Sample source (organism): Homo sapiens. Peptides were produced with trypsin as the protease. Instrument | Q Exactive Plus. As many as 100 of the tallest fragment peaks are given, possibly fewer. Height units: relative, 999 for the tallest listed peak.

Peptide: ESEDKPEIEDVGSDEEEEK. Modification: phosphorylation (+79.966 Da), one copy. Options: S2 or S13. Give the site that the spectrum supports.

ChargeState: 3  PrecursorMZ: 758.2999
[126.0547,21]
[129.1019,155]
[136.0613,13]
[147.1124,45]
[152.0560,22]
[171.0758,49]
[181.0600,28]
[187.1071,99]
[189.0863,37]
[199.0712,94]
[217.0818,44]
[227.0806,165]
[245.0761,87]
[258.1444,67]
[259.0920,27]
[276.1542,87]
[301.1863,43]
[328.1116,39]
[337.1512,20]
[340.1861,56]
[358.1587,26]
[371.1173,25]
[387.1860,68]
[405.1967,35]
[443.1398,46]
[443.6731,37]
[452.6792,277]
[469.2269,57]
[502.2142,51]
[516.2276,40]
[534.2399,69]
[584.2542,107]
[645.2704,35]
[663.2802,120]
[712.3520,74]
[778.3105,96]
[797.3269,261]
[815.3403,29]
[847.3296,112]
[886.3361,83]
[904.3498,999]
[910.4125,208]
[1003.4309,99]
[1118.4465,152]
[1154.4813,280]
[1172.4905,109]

The modification lies on S13, hence ESEDKPEIEDVGS(ph)DEEEEK. Fits S13, not S2: b2 at 217.0818, b7 at 815.3403 and b10 at 1172.4905.

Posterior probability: 0.99
Annotated peaks:
y1	147.1124
y2	276.1542
y3	405.1967
y4	534.2399
y5	663.2802
y6	778.3105
b2	217.0818
b7	815.3403
b10	1172.4905
y1-H2O	129.1019
y2-H2O	258.1444
y3-H2O	387.1860
y4-H2O	516.2276
y5-H2O	645.2704
y7-H3PO4	847.3296
y8-H3PO4	904.3498
y8-H3PO4++	452.6792
y9-H3PO4++	502.2142
y10-H3PO4	1118.4465
b2-H2O	199.0712
b3-H2O	328.1116
b4-H2O	443.1398
b7-H2O	797.3269
b8-H2O	910.4125
b10-H2O	1154.4813
a2	189.0863
int. ED	245.0761
int. EE	259.0920
int. PEI	340.1861
int. IED	358.1587
int. PEIE	469.2269
int. PEIED	584.2542